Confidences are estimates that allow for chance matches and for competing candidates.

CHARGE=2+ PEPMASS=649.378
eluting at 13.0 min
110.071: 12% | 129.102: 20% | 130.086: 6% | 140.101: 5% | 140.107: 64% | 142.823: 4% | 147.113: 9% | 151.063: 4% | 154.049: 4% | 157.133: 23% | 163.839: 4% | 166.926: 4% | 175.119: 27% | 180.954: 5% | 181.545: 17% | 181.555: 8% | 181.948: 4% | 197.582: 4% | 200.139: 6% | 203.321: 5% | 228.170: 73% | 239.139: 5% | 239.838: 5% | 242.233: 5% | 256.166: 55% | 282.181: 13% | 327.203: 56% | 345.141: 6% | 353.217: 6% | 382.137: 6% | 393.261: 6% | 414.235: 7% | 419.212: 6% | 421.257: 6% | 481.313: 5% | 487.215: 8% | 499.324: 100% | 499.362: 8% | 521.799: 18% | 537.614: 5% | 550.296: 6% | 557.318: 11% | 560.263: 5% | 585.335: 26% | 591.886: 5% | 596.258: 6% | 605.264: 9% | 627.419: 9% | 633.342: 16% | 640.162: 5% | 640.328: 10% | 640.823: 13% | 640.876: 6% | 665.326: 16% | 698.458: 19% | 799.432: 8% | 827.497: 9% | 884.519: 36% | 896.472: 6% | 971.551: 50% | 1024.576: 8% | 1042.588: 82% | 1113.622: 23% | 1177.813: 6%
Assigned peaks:
ion	m/z
y(1) +K	147.113
y(4) +PK[+56.0262]A	499.324
y(5) +K	627.419
y(6) +A	698.458
y(7) +E	827.497
y(8) +G	884.519
y(9) +S	971.551
y(10) +A	1042.588
y(10)^2+	521.799
y(11) +A	1113.622
y(11)^2+	557.318
b(2) +K[+56.0262]A	256.166
b(3) +A	327.203
b(4) +S	414.235
b(8)	799.432
y(1)-18	129.102
y(1)-17	130.086
y(2)-18	200.139
y(4)-18	481.313
y(10)-18	1024.576
b(2)-17	239.139
a(1)	157.133
a(2)	228.170
internal PK[+56.0262]	282.181
internal ASGE	345.141
internal PK[+56.0262]A	353.217
Proposed sequence: K[+56.0262]AASGEAKPK[+56.0262]AK - 90%
Modifications: propionylation on K1 and propionylation on K10
Molecular formula: C57H100N16O18
Calculated mass: 1296.7402 Da
Matched intensity: 65%
Neutral mass: 1296.741 Da
Residues the ladder does not order: P9-A11

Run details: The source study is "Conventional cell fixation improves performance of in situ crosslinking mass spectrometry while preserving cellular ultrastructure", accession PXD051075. Species listed for the study: Escherichia coli and Homo sapiens. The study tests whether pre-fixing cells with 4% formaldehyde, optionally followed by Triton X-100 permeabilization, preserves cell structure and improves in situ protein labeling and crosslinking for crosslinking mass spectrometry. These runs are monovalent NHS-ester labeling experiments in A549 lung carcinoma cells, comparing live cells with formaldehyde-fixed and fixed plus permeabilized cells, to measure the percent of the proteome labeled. Sample conditions: strain: A549; material: cells; treatment: no fixation; dose: 1 mM labeling reagent; time: 30 min labeling; medium: Ham's F-12K with 10% FBS. The peptides result from digestion with trypsin. For these measurements the instrument was Orbitrap Eclipse and fragmentation was done by HCD.